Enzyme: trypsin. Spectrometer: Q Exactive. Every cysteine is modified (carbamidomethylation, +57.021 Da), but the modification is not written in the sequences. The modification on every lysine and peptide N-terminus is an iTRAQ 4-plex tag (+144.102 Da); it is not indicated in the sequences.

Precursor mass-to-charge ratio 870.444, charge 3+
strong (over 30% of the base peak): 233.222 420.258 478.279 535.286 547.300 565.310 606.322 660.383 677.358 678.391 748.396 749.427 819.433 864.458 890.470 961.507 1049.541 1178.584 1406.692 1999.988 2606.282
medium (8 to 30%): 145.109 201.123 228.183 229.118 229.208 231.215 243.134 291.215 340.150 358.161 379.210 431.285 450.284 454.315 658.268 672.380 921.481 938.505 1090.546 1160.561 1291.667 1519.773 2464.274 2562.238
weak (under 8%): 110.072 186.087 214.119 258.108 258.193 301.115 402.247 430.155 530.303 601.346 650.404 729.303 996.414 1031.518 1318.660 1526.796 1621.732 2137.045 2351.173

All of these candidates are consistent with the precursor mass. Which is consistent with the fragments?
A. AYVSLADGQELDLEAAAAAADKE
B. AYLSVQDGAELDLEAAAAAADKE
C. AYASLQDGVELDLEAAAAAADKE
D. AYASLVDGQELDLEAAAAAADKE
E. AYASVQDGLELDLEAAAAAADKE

A: AYVSLADGQELDLEAAAAAADKE. Count the b and y ions that match: 22 for A, 18 for B, 16 for C, 19 for D and 16 for E.

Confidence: 99%
Assignments: tag ion 145.11, int GQ 186.09, int SL 201.12, int AAA 214.12, int LD 229.12, int EL 243.13, int QE 258.11, int DGQ 301.12, int ELD-18 340.15, int ELD 358.16, b2 379.21, y2-18 402.25, y2 420.26, int DGQE 430.16, a3 450.28, b3 478.28, int AADK 530.30, y3 535.29, b4-18 547.30, b4 565.31, y4 606.32, a5 650.40, b5-18 660.38, y5 677.36, b5 678.39, y6 748.40, b6 749.43, y7 819.43, b7 864.46, y8 890.47, b8 921.48, y9 961.51, b9 1049.54, y10 1090.55, b10-18 1160.56, b10 1178.58, b11 1291.67, y12 1318.66, b12 1406.69, b13 1519.77